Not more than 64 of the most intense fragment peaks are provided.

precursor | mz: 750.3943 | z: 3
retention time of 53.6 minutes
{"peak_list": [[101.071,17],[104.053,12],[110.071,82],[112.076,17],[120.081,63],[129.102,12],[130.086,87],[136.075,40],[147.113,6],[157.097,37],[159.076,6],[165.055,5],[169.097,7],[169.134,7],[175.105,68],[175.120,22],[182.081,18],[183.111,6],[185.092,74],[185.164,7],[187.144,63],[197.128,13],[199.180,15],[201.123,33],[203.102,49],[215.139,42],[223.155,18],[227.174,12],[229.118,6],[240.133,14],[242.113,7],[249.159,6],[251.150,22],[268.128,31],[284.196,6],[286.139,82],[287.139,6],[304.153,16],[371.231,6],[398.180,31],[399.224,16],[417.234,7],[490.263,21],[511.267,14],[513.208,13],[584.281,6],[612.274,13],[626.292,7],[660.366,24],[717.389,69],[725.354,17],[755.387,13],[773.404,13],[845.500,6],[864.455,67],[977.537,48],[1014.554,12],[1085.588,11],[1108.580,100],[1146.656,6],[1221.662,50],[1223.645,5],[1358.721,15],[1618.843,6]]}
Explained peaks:
- y1+, 175.120
- y4+, 490.263
- y6+, 660.366
- y7+, 717.389
- y8+, 864.455
- y9+, 977.537
- y10+, 1108.580
- y11+, 1221.662
- y12+, 1358.721
- y14+, 1618.843
- b2+, 203.102
- b3+, 304.153
- b4+, 417.234
- b2-H2O+, 185.092
- b3-H2O+, 286.139
- b4-H2O+, 399.224
- a2+, 175.105
- int(LS-H2O), 183.111
- int(TL-CO), 187.144
- int(TL-H2O), 197.128
- int(LS), 201.123
- int(TL), 215.139
- int(HI-CO), 223.155
- int(VE), 229.118
- int(HI), 251.150
- int(PYH), 398.180
- int(PYHI), 511.267
- int(DPYH), 513.208
- int(PYHIML), 755.387
- imm. M, 104.053
- imm. H, 110.071
- imm. F, 120.081
- imm. Y, 136.075
Likeliest peptide: TTTLVDPYHIMLFGGLSVER (0.99)
PTMs: none; Formula: C102H161N25O30S; Calculated monoisotopic mass: 2248.1562 Da; Precursor error: +2.2 ppm; Explained intensity: 74%; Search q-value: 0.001; Neutral mass: 2248.161 Da; Residues whose order the peaks leave open: V5-D6, P7-Y8, G15-L16, S17-E19

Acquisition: The origin of the sample is Prorocentrum donghaiense. The sample: material: cells (field phytoplankton); setting: coastal sea, dinoflagellate bloom area; extract: tryptic peptides, high-pH reversed-phase fraction. Digested with trypsin. Fragmentation was carried out by HCD, with Q Exactive HF as the instrument.